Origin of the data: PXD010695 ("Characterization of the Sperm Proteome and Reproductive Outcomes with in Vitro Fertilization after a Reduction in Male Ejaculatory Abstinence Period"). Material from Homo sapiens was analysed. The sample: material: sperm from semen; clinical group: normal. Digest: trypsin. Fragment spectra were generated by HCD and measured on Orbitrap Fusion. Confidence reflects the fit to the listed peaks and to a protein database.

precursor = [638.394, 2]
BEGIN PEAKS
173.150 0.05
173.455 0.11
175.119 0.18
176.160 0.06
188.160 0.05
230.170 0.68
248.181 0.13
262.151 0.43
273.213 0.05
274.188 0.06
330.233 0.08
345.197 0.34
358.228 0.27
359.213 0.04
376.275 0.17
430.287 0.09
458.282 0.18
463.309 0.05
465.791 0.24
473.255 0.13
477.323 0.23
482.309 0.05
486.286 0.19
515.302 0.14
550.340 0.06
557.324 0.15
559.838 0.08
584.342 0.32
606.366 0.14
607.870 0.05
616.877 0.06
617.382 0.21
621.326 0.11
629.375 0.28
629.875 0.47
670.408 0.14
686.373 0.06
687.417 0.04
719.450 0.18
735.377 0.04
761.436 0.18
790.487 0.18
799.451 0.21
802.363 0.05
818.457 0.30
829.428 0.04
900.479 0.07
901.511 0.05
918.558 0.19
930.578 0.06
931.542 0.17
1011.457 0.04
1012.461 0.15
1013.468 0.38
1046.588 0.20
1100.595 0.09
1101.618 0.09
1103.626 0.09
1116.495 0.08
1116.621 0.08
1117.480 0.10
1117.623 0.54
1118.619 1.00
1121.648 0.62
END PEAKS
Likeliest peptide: (tmt)-QQALETK(tmt)
Reliability: high
Other contenders: none
Share of listed intensity explained: 30%
Bonds covered: 6 of 6
Assigned peaks:
376.275: y1
477.323: y2
606.366: y3
719.450: y4
790.487: y5
358.228: b1
486.286: b2
557.324: b3
670.408: b4
799.451: b5
901.511: y6-NH3
330.233: a1
629.375: precursor-H2O++
629.875: precursor-NH3++
230.170: whole tag
Probably mixed in: (tmt)-DLGPNSSK(tmt) [z=2] - b2 458.282, y2 463.309, b3 515.302, y3 550.340, y5 761.436, y6 818.457, y7 931.542